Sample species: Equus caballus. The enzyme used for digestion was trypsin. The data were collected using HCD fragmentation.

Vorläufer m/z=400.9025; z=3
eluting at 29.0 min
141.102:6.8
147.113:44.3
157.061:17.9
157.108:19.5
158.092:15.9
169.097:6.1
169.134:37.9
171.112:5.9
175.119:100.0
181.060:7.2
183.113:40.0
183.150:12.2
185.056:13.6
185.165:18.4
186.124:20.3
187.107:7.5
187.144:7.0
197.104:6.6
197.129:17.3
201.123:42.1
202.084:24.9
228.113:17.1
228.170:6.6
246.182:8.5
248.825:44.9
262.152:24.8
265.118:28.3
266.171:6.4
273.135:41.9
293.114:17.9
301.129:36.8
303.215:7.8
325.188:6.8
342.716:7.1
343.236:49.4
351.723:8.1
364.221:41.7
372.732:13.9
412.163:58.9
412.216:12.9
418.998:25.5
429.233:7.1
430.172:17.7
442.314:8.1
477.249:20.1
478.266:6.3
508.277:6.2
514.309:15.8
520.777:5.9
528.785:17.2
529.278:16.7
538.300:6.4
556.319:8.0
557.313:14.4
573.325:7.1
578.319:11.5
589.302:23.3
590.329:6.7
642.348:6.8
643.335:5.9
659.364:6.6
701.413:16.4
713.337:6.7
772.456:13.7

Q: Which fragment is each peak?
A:
ion	m/z
y1 +K	147.113
y2 +V	246.182
y3 +P	343.236
y6 +QST	659.364
y7 +I	772.456
b2 +SN	202.084
b9++	478.266
y2-H2O	228.170
y6-NH3	642.348
b2-NH3	185.056
b4-NH3	412.216

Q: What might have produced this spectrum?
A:
#1 SNVKIQSTPVK: 99%

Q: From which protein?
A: small monomeric GTPase (RAB1A, A0A3Q2KRL5), residues 196 to 206; number of other genes with the same peptide: 1.

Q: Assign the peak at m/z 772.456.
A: Assignment for m/z 772.456: y7, i.e. the last 7 residues (IQSTPVK), charge 1+.